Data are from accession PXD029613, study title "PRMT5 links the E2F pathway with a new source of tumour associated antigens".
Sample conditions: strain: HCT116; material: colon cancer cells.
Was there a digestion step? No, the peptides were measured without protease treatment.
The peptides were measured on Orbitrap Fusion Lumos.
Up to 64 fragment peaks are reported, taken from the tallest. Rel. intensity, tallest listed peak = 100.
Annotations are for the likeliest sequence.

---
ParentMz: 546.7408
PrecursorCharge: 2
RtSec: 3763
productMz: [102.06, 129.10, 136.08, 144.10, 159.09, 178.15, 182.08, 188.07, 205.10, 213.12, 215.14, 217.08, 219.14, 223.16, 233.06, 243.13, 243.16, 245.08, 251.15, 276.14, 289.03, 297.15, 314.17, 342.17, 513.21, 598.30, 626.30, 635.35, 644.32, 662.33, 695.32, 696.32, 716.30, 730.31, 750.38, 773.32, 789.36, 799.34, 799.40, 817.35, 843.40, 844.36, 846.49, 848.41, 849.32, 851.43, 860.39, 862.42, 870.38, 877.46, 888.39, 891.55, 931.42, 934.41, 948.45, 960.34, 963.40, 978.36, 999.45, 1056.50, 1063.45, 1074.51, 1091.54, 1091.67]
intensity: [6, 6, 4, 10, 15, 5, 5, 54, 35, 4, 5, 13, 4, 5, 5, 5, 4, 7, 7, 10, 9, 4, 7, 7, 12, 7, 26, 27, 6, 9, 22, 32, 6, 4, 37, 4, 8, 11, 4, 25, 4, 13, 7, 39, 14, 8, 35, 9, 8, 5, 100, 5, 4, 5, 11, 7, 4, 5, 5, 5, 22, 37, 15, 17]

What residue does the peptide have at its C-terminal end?
That is tryptophan (W).

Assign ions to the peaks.
y1 205.10, y2 276.14, y5 662.33, y6 848.41, b2 245.08, b5 716.30, b6 817.35, b7 888.39, y5-H2O 644.32, b6-H2O 799.34, b7-H2O 870.38, a2 217.08, a6 789.36, a7 860.39, E immonium 102.06, W immonium 159.09

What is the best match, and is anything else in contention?
1. DEWRETAW: very strong

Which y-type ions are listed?
y1, y2, y5 and y6.

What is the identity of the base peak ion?
m/z 888.39 is due to b7, that is, the first 7 residues (DEWRETA), charge 1+.

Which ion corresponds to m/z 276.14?
m/z 276.14: y2, the last 2 residues (AW), charge 1+.